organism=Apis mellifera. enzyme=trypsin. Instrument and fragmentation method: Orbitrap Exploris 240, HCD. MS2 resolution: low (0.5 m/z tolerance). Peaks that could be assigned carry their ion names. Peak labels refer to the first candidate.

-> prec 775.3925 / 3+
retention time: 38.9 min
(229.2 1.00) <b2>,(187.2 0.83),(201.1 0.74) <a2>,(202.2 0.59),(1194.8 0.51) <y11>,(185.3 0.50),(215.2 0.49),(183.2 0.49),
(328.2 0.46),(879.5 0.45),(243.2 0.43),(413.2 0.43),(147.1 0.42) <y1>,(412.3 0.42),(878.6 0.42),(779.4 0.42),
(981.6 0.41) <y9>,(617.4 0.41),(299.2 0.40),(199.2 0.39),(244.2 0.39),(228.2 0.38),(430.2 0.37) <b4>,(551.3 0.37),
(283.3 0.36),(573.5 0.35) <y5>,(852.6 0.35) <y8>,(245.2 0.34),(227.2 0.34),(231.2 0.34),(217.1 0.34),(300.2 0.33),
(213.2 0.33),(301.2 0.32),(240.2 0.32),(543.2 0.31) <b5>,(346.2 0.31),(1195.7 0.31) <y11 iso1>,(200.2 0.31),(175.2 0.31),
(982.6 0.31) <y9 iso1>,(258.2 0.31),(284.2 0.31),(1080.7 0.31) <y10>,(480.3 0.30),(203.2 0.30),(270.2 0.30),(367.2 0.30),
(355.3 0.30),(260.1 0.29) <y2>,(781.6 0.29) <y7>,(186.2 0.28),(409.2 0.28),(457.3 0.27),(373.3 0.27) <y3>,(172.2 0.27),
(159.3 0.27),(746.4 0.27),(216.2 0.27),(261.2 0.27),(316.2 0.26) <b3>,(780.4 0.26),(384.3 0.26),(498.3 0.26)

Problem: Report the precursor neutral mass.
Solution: From (m/z − 1.00728) × 3 we get 2323.156 Da.

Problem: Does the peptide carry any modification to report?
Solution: Negative.

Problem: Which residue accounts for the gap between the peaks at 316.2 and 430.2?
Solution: Taking the difference yields 114.0, in agreement with asparagine (N), residue mass 114.0.

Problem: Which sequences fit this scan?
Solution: {"IDSNIEDTEINVEAAHAEILK": 0.99}

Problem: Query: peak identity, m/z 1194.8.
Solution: m/z: 1194.8 | Ion: y11 | Description: the last 11 residues (NVEAAHAEILK), charge 1+

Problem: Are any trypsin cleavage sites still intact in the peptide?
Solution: Count: 0.

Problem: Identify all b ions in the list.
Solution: b2, b3, b4 and b5.